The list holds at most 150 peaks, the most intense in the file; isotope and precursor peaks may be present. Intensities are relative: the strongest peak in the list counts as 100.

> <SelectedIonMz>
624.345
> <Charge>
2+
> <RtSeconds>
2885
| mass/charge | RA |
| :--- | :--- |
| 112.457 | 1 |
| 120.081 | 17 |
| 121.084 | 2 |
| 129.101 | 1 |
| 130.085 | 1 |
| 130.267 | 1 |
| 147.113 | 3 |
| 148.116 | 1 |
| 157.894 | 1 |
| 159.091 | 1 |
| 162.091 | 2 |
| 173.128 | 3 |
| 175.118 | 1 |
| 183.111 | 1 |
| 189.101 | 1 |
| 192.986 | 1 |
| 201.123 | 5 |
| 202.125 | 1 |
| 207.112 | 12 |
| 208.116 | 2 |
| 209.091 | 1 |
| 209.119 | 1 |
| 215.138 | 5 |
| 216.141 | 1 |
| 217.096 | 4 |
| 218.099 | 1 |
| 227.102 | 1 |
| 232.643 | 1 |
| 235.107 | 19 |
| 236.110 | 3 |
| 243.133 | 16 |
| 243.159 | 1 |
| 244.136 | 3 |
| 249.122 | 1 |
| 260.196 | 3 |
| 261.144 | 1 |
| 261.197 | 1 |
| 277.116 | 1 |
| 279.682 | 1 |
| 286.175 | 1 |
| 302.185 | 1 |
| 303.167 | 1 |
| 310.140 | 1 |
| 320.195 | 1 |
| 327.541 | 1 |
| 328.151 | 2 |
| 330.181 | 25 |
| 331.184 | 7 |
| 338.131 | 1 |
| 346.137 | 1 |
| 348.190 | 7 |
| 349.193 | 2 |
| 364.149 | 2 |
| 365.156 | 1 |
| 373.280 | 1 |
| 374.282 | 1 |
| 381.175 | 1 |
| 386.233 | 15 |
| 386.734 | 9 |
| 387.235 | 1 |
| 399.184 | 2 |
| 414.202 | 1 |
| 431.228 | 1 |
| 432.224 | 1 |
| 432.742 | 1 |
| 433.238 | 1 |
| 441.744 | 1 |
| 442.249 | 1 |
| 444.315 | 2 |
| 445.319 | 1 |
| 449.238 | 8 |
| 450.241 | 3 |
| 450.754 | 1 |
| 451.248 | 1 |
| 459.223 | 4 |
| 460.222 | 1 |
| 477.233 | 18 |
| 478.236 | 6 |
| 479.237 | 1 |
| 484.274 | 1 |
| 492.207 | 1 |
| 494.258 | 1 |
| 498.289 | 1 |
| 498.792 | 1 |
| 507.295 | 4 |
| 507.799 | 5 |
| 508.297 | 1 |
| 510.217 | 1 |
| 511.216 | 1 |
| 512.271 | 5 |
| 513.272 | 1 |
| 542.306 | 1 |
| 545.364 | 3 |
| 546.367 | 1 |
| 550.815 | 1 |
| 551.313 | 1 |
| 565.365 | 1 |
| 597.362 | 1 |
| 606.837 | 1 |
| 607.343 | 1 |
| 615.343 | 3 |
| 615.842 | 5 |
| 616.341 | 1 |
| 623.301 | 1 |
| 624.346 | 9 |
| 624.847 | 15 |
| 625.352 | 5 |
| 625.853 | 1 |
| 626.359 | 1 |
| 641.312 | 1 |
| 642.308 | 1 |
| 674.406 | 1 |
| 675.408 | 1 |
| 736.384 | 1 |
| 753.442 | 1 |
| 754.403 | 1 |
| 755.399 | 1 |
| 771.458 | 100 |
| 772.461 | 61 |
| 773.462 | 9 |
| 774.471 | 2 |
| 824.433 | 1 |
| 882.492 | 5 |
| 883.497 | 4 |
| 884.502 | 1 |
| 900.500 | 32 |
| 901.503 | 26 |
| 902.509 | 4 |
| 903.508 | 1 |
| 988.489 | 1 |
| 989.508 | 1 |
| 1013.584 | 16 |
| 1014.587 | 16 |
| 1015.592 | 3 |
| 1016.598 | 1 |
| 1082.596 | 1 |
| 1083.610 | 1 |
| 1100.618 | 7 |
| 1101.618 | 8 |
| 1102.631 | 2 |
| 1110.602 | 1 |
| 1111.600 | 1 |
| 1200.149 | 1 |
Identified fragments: 147.113 -> y1 +K; 260.196 -> y2 +I; 373.280 -> y3 +I; 444.315 -> y4 +A; 545.364 -> y5 +T; 674.406 -> y6 +E; 771.458 -> y7 +P; 386.233 -> y7 2+; 900.500 -> y8 +E; 450.754 -> y8 2+; 1013.584 -> y9 +I; 507.295 -> y9 2+; 1100.618 -> y10 +S; 550.815 -> y10 2+; 235.107 -> b2 +FS; 348.190 -> b3 +I; 477.233 -> b4 +E; 988.489 -> b9; 129.101 -> y1-H2O; 130.085 -> y1-NH3; 753.442 -> y7-H2O; 882.492 -> y8-H2O; 441.744 -> y8-H2O 2+; 498.289 -> y9-H2O 2+; 1082.596 -> y10-H2O; 217.096 -> b2-H2O; 330.181 -> b3-H2O; 459.223 -> b4-H2O; 207.112 -> a2; 320.195 -> a3; 449.238 -> a4; 615.343 -> prec-H2O 2+; 624.346 -> prec 2+; 173.128 -> internal-SI-CO; 183.111 -> internal-SI-H2O; 201.123 -> internal-SI; 209.091 -> internal-EP-H2O; 215.138 -> internal-IE-CO; 227.102 -> internal-EP; 243.133 -> internal-IE; 286.175 -> internal-TAI; 310.140 -> internal-PET-H2O; 328.151 -> internal-PET; 399.184 -> internal-PETA; 512.271 -> internal-PETAI; 625.352 -> internal-PETAII; 120.081 -> imm F; 121.084 -> imm F 13C; 148.116 -> y1 13C; 202.125 -> internal-SI 13C; 208.116 -> a2 13C; 209.119 -> a2 13C2; 216.141 -> internal-IE-CO 13C; 218.099 -> b2-H2O 13C; 236.110 -> b2 13C; 244.136 -> internal-IE 13C; 261.197 -> y2 13C; 331.184 -> b3-H2O 13C; 349.193 -> b3 13C; 374.282 -> y3 13C; 386.734 -> y7 2+ 13C; 387.235 -> y7 2+ 13C2; 445.319 -> y4 13C; 450.241 -> a4 13C; 451.248 -> a4 13C2; 460.222 -> b4-H2O 13C; 478.236 -> b4 13C; 479.237 -> b4 13C2; 498.792 -> y9-H2O 2+ 13C; 507.799 -> y9 2+ 13C; 508.297 -> y9 2+ 13C2; 513.272 -> internal-PETAI 13C; 546.367 -> y5 13C; 615.842 -> prec-H2O 2+ 13C; 616.341 -> prec-H2O 2+ 13C2; 626.359 -> internal-PETAII 13C; 675.408 -> y6 13C; 772.461 -> y7 13C; 773.462 -> y7 13C2; 774.471 -> y7 13C3; 883.497 -> y8-H2O 13C; 884.502 -> y8-H2O 13C2; 901.503 -> y8 13C; 902.509 -> y8 13C2; 903.508 -> y8 13C3; 1014.587 -> y9 13C; 1015.592 -> y9 13C2; 1016.598 -> y9 13C3; 1101.618 -> y10 13C
Candidates, best first:
#1 FSIEPETAIIK	99%
Mods: none
Formula: C58H94N12O18
Organism: Homo sapiens
Measured neutral mass: 1246.675 Da
Order not shown by the fragments: none

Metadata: Sample origin: Homo sapiens. MS/MS fragmentation: HCD.